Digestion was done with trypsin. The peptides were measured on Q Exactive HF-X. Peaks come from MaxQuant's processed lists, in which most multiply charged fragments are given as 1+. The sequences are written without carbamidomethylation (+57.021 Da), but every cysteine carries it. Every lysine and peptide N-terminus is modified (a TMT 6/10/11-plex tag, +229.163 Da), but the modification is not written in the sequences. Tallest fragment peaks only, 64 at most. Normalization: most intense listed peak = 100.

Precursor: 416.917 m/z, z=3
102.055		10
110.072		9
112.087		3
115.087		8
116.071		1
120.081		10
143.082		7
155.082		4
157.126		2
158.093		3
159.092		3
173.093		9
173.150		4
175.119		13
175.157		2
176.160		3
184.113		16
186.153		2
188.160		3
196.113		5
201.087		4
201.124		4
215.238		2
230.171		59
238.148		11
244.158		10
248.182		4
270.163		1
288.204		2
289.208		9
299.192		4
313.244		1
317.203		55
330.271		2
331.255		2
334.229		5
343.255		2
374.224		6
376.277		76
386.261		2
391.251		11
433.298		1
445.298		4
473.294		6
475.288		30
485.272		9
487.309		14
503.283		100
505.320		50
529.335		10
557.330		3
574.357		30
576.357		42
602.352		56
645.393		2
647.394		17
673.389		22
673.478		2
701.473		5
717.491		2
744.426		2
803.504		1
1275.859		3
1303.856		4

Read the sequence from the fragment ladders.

Precursor m/z 416.917, charge 3+, neutral mass 1247.729 Da.

The y series goes from the C-terminus, and its starting value is water plus a proton (19.018):
y1 376.277: +357.259 = K(+229.16)
y2 505.320: +129.043 = E
y3 576.357: +71.037 = A
y4 647.394: +71.037 = A
From the end of the y ladder to the whole peptide (MH+): 601.34 = an unread stretch

b series, reading in from the N-terminus, initial value a proton (1.007):
b1 317.203: +316.196 = S with the terminal +229.16
b2 503.283: +186.080 = W
b3 602.352: +99.069 = V
b4 673.389: +71.037 = A
b5 744.426: +71.037 = A
Gap from the last b ion to MH+ - H2O: 486.30 = possibly E + K(+229.16)

Matched to SWVAAEK, 1247.728 Da calc.

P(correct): 0.98
What each peak is:
102.06	imm E
115.09	int. AA-CO
143.08	int. AA
159.09	imm W
173.09	int. AE-CO
201.09	int. AE
230.17	tag ion
244.16	y2-H2O^2
289.21	a1
317.20	b1
376.28	y1
475.29	a2
485.27	b2-H2O
487.31	y2-H2O
503.28	b2
505.32	y2
574.36	a3
576.36	y3
602.35	b3
645.39	a4
647.39	y4
673.39	b4
744.43	b5